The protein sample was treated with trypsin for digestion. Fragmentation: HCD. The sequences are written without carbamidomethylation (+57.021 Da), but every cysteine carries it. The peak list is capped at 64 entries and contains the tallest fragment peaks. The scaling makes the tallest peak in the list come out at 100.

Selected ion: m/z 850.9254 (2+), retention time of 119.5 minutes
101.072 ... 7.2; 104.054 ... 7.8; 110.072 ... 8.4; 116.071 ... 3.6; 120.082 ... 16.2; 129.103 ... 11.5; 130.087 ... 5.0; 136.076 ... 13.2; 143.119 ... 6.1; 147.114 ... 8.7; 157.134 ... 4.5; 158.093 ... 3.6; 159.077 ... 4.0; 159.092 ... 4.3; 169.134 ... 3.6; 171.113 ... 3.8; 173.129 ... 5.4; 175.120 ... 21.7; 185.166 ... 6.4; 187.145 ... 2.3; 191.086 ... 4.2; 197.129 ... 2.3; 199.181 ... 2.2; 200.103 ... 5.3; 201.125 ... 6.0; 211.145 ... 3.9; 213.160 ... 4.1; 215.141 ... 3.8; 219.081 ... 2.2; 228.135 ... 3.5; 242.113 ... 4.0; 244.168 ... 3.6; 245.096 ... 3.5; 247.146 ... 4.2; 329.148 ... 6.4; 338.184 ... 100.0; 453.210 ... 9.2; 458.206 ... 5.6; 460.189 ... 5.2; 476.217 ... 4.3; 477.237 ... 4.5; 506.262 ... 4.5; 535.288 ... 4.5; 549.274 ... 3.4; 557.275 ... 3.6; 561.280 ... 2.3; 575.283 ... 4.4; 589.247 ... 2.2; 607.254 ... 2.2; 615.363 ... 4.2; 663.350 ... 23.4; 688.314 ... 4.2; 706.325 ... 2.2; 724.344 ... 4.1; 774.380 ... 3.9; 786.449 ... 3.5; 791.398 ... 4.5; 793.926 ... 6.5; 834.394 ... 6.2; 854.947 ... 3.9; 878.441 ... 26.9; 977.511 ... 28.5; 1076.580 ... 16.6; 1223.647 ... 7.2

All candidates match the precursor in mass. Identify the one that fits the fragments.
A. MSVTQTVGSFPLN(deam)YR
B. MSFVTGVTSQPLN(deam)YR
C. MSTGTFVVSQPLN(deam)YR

C.

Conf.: 0.99
Fragment annotation: [(101.072, "immonium Q"), (104.054, "immonium M"), (120.082, "immonium F"), (136.076, "immonium Y"), (158.093, "y(1)-NH3"), (159.077, "TG internal"), (175.120, "y(1)"), (191.086, "a(2)"), (211.145, "PL internal"), (219.081, "b(2)"), (247.146, "FV internal"), (338.184, "y(2)"), (453.210, "y(3)"), (460.189, "b(5)-H2O"), (549.274, "y(4)-NH3"), (607.254, "b(6)-H2O"), (663.350, "y(5)"), (706.325, "b(7)-H2O"), (724.344, "b(7)"), (774.380, "y(6)-NH3"), (878.441, "y(7)"), (977.511, "y(8)"), (1076.580, "y(9)"), (1223.647, "y(10)")]